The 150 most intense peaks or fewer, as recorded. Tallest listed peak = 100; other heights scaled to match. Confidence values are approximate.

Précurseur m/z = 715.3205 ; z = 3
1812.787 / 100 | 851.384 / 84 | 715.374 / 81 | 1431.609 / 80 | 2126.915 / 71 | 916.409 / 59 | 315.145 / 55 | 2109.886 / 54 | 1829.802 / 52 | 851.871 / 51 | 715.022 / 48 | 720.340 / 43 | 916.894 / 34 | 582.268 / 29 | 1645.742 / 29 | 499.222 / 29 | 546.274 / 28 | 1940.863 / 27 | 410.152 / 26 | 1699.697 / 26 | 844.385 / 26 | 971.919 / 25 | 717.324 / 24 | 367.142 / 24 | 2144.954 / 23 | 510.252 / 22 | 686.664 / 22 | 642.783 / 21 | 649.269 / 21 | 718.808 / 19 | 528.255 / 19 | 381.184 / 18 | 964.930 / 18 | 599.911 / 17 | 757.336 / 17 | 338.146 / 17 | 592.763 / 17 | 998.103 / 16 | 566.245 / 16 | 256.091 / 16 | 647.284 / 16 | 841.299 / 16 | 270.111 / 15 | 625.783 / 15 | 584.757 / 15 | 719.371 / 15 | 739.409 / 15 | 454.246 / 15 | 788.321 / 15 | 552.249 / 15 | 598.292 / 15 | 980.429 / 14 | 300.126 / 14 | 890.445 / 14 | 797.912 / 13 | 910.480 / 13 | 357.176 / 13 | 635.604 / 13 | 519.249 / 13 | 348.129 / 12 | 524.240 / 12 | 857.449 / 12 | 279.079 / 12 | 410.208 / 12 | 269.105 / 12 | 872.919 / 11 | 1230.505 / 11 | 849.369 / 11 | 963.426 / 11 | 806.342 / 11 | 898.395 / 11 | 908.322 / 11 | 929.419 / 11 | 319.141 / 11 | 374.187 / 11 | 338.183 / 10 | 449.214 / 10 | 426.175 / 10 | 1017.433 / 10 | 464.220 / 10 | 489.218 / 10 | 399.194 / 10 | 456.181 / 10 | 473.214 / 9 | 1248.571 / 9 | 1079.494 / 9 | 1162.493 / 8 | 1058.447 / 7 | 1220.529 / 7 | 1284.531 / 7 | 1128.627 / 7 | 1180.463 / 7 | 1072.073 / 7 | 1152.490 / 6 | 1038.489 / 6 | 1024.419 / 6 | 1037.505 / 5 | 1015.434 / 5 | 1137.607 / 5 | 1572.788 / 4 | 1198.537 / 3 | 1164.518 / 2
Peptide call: WQQGNVFSC[Carbamidomethyl]SVMHEALHN 80%
Neutral mass: 2142.940 Da
Peak annotations: b(2) at 315.145 | int. HEA at 338.146 | b(3)-17 at 426.175 | y(4) at 454.246 | y(9)^2 at 519.249 | y(11)^2 at 642.783 | y(6) at 720.340 | y(13)-17^2 at 757.336 | y(7) at 851.384 | b(8)-18 at 929.419 | y(9) at 1037.505 | y(11) at 1284.531 | y(12) at 1431.609 | y(16)-17 at 1812.787 | y(16) at 1829.802 | y(17)-17 at 1940.863

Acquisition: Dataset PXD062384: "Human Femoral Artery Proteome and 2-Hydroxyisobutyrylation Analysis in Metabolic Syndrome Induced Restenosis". Taxon: Homo sapiens. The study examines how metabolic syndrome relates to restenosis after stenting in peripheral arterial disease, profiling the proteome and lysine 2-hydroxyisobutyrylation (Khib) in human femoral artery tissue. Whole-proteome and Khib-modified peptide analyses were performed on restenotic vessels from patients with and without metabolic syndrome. Digested with trypsin. The mass spectrometer used for acquisition was timsTOF Pro. Fragment peaks have been charge-reduced to 1+ wherever their charge could be determined.